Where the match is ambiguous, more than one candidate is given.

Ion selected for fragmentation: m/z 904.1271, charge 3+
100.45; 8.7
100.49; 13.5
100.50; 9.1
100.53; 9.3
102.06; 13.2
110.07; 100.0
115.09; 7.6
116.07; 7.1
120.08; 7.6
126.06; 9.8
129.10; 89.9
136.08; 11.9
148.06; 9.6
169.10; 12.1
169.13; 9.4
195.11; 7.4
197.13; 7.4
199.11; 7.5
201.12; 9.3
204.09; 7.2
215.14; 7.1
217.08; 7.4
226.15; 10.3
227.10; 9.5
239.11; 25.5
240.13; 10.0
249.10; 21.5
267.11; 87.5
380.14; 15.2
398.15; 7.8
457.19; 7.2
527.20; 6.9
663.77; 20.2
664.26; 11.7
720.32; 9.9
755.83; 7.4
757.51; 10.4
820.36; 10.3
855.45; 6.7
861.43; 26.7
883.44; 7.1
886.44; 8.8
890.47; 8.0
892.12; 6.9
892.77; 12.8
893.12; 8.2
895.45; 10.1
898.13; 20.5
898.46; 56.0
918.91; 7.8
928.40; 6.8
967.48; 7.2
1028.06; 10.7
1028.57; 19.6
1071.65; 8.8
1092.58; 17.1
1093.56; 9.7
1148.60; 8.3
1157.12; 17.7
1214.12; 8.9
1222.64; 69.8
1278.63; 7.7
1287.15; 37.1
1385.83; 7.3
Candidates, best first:
  HEMEEAQERADIAESQVNKLRVK (90%)
Modified residues: none | Calculated monoisotopic mass: 2709.3504 Da | Error: +3.3 ppm | Share of listed intensity explained: 68% | Bonds covered: 10 of 22 | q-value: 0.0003 | Neutral mass: 2709.359 Da
Assignments:
mz,ion
757.51,y6
1071.65,y9
1028.06,y18++
1092.58,y19++
1157.12,y20++
1222.64,y21++
1287.15,y22++
267.11,b2
398.15,b3
527.20,b4
663.77,b11++
720.32,b12++
755.83,b13++
820.36,b14++
129.10,y1-H2O
1148.60,y20-NH3++
1214.12,y21-NH3++
1278.63,y22-NH3++
249.10,b2-H2O
380.14,b3-H2O
918.91,b16-H2O++
239.11,a2
898.13,parent-H2O+++
898.46,parent-NH3+++
217.08,ES internal
102.06,imm E
110.07,imm H
1028.57,y18++ iso1

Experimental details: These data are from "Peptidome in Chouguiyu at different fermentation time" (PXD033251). Species of origin: Siniperca chuatsi. The sample: material: fermented fish (Chouguiyu); treatment: spontaneous fermentation; time: 8 days fermentation; extract: peptide extract (0.01 M HCl, ethanol deproteinised). The peptides were measured without protease digestion. Fragmentation by HCD; spectra measured on Q Exactive HF.